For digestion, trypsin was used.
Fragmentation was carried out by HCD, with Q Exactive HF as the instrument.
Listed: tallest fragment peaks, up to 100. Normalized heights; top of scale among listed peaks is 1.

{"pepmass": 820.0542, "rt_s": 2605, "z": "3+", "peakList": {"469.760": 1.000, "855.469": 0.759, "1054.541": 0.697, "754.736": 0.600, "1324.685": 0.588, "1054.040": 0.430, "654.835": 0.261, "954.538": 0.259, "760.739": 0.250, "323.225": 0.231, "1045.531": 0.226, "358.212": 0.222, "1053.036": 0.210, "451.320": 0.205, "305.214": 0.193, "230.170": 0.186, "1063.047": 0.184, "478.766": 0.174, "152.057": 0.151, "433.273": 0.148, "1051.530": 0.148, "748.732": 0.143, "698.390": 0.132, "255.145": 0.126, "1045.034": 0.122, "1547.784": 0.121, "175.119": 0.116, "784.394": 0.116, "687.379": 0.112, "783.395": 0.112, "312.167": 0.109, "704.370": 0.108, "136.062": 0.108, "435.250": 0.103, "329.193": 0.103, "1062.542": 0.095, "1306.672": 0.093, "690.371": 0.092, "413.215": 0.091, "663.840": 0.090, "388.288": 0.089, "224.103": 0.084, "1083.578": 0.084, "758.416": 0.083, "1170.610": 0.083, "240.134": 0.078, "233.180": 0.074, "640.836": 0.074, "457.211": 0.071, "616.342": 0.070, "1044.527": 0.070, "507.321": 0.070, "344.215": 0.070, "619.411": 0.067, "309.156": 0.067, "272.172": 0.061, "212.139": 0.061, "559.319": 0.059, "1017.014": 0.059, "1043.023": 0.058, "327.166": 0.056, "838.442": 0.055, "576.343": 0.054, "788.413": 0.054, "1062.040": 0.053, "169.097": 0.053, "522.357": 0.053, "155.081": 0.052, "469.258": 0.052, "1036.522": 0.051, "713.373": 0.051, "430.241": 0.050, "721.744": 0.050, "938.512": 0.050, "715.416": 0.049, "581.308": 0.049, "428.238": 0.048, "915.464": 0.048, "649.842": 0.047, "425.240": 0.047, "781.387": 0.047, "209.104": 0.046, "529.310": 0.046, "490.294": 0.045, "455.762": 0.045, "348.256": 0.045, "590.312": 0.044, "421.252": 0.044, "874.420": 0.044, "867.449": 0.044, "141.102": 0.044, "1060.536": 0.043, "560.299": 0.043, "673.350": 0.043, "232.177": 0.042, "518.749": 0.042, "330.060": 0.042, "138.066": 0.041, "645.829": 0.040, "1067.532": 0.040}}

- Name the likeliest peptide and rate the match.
  - (tmtpro)-QGS(ph)RPGS(ph)PGSEVPAASVTGPR (very strong)

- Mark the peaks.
  175.119 y1 | 240.134 internal PAA | 255.145 y2-17 | 272.172 y2 | 305.214 whole tag | 312.167 y3-17 | 327.166 internal PAAS | 329.193 y3 | 358.212 b4-98^2 | 413.215 y4-17 | 428.238 y9^2 | 430.241 y4 | 433.273 b1 | 435.250 b6-98^2 | 469.258 y10-17^2 | 490.294 b2 | 518.749 b7-98^2 | 529.310 y5 | 559.319 b3-98 | 616.342 y6 | 687.379 y7 | 715.416 b4-98 | 758.416 y8 | 838.442 y9-17 | 855.469 y9 | 954.538 y10 | 1083.578 y11 | 1170.610 y12 | 1306.672 y14-18 | 1324.685 y14 | 1547.784 y17-98